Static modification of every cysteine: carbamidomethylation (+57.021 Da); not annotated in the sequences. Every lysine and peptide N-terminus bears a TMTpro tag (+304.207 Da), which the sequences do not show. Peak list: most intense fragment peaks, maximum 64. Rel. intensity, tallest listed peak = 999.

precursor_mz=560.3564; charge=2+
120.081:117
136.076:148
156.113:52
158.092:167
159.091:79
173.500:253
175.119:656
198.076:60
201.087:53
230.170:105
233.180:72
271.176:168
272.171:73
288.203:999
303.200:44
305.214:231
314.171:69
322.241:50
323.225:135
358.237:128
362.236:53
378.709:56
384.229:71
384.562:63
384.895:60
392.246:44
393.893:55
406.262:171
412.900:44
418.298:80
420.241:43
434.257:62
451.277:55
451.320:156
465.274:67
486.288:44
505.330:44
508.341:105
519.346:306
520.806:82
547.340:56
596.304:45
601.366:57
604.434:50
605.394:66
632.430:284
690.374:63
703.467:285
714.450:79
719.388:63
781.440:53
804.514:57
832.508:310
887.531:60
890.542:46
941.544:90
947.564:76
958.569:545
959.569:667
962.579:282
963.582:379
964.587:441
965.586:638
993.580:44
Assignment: TLLAELR - high, 98%
PTMs: only the fixed ones; Formula: C44[13C]7H91N11[15N]2O14; Explained intensity: 39%; Stretches of unproven order: none
Annotation:
120.081:117 ?
136.076:148 ?
156.113:52 ?
158.092:167 y1-NH3+
159.091:79 ?
173.500:253 ?
175.119:656 y1+
198.076:60 ?
201.087:53 ?
230.170:105 ?
233.180:72 ?
271.176:168 y2-NH3+
272.171:73 ?
288.203:999 y2+
303.200:44 ?
305.214:231 tag ion
314.171:69 int(LAE)
322.241:50 ?
323.225:135 ?
358.237:128 ?
362.236:53 ?
378.709:56 ?
384.229:71 ?
384.562:63 ?
384.895:60 ?
392.246:44 ?
393.893:55 ?
406.262:171 b1+
412.900:44 ?
418.298:80 ?
420.241:43 ?
434.257:62 ?
451.277:55 ?
451.320:156 ?
465.274:67 ?
486.288:44 ?
505.330:44 ?
508.341:105 ?
519.346:306 b2+
520.806:82 ?
547.340:56 ?
596.304:45 ?
601.366:57 y5+
604.434:50 a3+
605.394:66 ?
632.430:284 b3+
690.374:63 ?
703.467:285 b4+
714.450:79 y6+
719.388:63 ?
781.440:53 ?
804.514:57 a5+
832.508:310 b5+
887.531:60 ?
890.542:46 ?
941.544:90 ?
947.564:76 ?
958.569:545 ?
959.569:667 ?
962.579:282 ?
963.582:379 ?
964.587:441 ?
965.586:638 ?
993.580:44 ?

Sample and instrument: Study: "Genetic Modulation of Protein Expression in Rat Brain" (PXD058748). Sample source (organism): Rattus norvegicus. Conditions of this sample: material: whole brain. Digestion protease: trypsin. Peptides were fragmented with HCD and the spectra were recorded on Orbitrap Fusion.